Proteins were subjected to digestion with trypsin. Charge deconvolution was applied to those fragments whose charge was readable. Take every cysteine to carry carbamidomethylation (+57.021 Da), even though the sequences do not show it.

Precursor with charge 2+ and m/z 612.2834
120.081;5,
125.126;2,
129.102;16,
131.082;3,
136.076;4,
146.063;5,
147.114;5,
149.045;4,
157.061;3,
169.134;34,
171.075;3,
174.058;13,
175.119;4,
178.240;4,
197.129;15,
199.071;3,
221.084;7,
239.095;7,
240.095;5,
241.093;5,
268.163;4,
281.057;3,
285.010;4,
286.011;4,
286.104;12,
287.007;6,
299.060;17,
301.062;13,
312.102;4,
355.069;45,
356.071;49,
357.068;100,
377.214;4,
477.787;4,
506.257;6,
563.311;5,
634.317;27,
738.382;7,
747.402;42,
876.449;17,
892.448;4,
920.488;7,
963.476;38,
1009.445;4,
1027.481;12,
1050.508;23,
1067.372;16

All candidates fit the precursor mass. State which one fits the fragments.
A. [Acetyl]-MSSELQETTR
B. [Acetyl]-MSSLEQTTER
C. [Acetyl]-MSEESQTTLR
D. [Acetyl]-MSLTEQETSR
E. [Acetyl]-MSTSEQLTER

Option A. b and y ions matched: 9 for A, 7 for B, 4 for C, 4 for D and 4 for E.

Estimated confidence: very strong
Annotation: a1 (146.06), b1 (174.06), y1 (175.12), y3 (377.21), y4 (506.26), y5 (634.32), y6 (747.40), y7 (876.45), y8 (963.48), y9 (1050.51)